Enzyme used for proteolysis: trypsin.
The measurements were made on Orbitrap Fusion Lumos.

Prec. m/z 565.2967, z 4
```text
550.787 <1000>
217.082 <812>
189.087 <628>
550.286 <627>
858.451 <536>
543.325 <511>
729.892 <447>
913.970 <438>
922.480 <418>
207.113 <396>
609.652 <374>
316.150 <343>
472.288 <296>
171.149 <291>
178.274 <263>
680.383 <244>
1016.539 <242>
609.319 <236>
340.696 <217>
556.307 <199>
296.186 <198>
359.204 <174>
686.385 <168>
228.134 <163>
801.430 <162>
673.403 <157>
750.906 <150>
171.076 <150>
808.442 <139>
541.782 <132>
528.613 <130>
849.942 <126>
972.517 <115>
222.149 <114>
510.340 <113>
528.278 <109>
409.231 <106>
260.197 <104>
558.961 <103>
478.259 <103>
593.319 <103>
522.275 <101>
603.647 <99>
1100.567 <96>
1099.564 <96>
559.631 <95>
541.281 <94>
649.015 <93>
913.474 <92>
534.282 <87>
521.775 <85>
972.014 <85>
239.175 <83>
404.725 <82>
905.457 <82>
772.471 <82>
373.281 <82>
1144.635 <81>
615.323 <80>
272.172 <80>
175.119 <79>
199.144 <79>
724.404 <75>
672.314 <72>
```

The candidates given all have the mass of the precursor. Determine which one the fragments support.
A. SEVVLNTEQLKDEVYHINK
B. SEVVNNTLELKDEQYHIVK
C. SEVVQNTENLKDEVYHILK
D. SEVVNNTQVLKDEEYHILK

Answer C: SEVVQNTENLKDEVYHILK. Matching the b and y ions to the spectrum gives 5 for A, 7 for B, 16 for C and 10 for D.

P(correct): 99%
Interpreted peaks:
189.087	a2
217.082	b2
260.197	y2
316.150	b3
373.281	y3
510.340	y4
615.323	y15^3
673.403	y5
686.385	y11^2
750.906	y12^2
772.471	y6
801.430	y13^2
849.942	y14-17^2
858.451	y14^2
913.474	y15-18^2
913.970	y15-17^2
922.480	y15^2
972.014	y16^2
972.517	y16^2 isotope
1016.539	y8
1144.635	y9